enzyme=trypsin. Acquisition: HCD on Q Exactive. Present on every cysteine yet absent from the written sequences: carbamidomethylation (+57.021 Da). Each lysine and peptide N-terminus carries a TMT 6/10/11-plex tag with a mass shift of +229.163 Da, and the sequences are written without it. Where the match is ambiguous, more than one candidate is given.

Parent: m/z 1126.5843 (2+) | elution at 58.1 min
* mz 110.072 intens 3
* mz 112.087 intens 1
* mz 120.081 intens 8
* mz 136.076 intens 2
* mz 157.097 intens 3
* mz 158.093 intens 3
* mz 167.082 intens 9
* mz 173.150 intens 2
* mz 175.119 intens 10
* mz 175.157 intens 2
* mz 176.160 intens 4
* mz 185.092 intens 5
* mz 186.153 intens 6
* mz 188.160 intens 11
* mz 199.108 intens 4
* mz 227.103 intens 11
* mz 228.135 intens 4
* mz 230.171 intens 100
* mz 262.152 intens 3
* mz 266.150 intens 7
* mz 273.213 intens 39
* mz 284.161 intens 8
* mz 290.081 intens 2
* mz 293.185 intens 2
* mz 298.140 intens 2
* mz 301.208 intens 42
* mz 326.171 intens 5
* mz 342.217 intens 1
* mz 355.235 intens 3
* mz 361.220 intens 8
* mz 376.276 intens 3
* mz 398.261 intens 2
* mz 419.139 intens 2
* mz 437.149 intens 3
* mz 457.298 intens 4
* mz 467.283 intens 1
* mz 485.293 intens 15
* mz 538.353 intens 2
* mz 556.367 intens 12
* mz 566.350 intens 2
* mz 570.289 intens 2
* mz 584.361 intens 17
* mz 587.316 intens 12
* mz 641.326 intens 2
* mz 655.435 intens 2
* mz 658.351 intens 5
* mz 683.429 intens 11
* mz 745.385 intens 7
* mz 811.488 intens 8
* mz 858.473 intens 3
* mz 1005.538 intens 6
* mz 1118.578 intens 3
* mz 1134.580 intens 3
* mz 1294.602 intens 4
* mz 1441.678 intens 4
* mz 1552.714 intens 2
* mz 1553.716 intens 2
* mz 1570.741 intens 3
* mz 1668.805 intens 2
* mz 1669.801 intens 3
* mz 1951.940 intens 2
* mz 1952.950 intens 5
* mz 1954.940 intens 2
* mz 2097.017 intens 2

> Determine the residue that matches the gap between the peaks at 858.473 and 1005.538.
That is a gap of 147.065, so it matches phenylalanine (F) (residue mass 147.068).

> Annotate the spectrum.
{"112.087": "R-NH3 immonium", "120.081": "F immonium", "157.097": "internal PS-CO", "158.093": "y1-NH3", "167.082": "internal PS-H2O", "175.119": "y1", "185.092": "internal PS", "199.108": "internal PE-CO", "227.103": "internal PE", "228.135": "internal VQ", "230.171": "tag ion", "262.152": "y2", "266.150": "internal PSV-H2O", "273.213": "a1", "284.161": "internal PSV", "290.081": "internal CE", "298.140": "internal APE", "301.208": "b1", "326.171": "internal PEV", "361.220": "y3", "398.261": "b2", "419.139": "internal FCE-H2O", "437.149": "internal FCE", "457.298": "a3", "467.283": "b3-H2O", "485.293": "b3", "556.367": "a4", "566.350": "b4-H2O", "570.289": "y5-NH3", "584.361": "b4", "587.316": "y5", "641.326": "y6-NH3", "655.435": "a5", "658.351": "y6", "683.429": "b5", "745.385": "y7", "811.488": "b6", "858.473": "y8", "1005.538": "y9", "1118.578": "b8", "1134.580": "y10", "1294.602": "y11", "1441.678": "y12", "1552.714": "y13-NH3", "1553.716": "y13-NH3 M+1", "1668.805": "y14", "1669.801": "y14 M+1"}

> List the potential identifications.
APSVVQFCEFLSAPEVSR - secure, 99%